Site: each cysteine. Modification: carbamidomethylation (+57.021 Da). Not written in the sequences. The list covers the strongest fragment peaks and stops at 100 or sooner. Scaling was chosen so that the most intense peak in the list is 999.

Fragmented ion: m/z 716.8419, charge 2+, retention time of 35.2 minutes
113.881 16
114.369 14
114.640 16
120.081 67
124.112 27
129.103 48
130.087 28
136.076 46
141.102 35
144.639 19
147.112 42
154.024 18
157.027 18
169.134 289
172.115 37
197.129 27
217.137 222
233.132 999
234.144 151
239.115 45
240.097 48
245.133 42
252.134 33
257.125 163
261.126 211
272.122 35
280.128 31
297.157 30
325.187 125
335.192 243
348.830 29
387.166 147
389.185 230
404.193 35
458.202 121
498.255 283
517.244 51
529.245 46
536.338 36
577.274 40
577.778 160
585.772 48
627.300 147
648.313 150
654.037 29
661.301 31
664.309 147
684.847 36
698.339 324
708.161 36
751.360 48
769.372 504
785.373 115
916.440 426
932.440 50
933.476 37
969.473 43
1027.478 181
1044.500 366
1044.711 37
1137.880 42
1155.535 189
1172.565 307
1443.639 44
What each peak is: 147.112: y1 +K, 234.144: y2 +S, 335.192: y3 +T, 498.255: y4 +Y, 627.300: y5 +E, 698.339: y6 +A, 769.372: y7 +A, 916.440: y8 +F, 1044.500: y9 +Q, 1172.565: y10 +Q, 261.126: b2 +M[Oxidation]I, 389.185: b3 +Q, 517.244: b4 +Q, 664.309: b5 +F, 129.103: y1-H2O, 130.087: y1-NH3, 751.360: y7-H2O, 1027.478: y9-NH3, 1155.535: y10-NH3, 577.778: y10-H2O^2, 197.129: b2-CH4SO, 325.187: b3-CH4SO, 233.132: a2, 684.847: precursor-CH4SO^2, 257.125: internal QQ, 272.122: internal AAE, 404.193: internal QQF, 120.081: immonium F, 136.076: immonium Y
Likeliest peptide: M[Oxidation]IQQFAAEYTSK
How sure: very strong
Mods: oxidation on M1
Chemical formula: C63H97N15O21S
Calculated monoisotopic mass: 1431.6704 Da
Mass error: -0.8 ppm
Matched intensity: 74%
Source protein: Ligand-dependent corepressor (LCOR, Q96JN0)
Position in protein: 4-15
Taxon: Homo sapiens
Measured neutral mass: 1431.669 Da

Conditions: The sample was prepared from Homo sapiens. The proteins underwent trypsin digestion. Fragmented by HCD.